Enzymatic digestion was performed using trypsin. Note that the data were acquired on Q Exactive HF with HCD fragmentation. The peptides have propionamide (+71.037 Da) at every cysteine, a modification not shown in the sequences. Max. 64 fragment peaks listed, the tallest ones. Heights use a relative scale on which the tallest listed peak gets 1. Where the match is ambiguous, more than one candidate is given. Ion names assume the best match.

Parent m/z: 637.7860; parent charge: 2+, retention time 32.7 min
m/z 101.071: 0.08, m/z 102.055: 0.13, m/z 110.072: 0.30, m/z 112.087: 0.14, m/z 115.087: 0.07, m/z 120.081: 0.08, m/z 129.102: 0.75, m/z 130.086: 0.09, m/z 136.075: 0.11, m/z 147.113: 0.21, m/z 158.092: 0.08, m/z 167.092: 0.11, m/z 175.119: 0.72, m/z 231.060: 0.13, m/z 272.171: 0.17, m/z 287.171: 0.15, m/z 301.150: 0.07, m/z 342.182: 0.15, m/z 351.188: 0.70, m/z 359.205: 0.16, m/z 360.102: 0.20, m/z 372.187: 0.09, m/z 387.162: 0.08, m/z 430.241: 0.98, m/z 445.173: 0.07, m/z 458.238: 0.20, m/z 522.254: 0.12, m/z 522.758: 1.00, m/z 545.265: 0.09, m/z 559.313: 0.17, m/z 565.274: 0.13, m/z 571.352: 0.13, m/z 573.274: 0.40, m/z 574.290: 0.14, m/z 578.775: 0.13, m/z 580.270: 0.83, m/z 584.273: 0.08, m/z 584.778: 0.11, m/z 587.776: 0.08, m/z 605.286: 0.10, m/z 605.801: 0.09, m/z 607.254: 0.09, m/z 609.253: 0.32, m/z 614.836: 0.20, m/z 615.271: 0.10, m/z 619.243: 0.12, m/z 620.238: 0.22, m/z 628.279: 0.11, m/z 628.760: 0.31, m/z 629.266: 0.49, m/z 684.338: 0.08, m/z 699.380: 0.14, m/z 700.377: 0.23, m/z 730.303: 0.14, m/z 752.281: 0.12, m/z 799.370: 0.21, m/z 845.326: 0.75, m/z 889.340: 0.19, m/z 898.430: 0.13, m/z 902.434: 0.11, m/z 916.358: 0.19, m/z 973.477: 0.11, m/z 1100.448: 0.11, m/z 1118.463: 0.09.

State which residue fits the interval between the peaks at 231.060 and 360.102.
For a gap of 129.042, the match is glutamate (E), with residue mass 129.043.

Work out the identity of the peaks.
175.119 y1+ +R, 359.205 y3+ +PS, 430.241 y4+ +A, 545.265 y5+ +D, 351.188 y6++ +R, 458.238 y8++ +VD, 522.758 y9++ +E, 580.270 y10++ +D, 231.060 b2+ +DD, 360.102 b3+ +E, 730.303 b6+ +VDR, 845.326 b7+ +D, 916.358 b8+ +A, 1100.448 b10+ +PS, 158.092 y1-NH3+, 342.182 y3-NH3+, 684.338 y6-NH3+, 799.370 y7-NH3+, 898.430 y8-NH3+, 629.266 parent-NH3++, 387.162 int(DRD), 102.055 E immonium, 112.087 R-NH3 immonium

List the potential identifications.
DDEVDRDAPSR (0.99)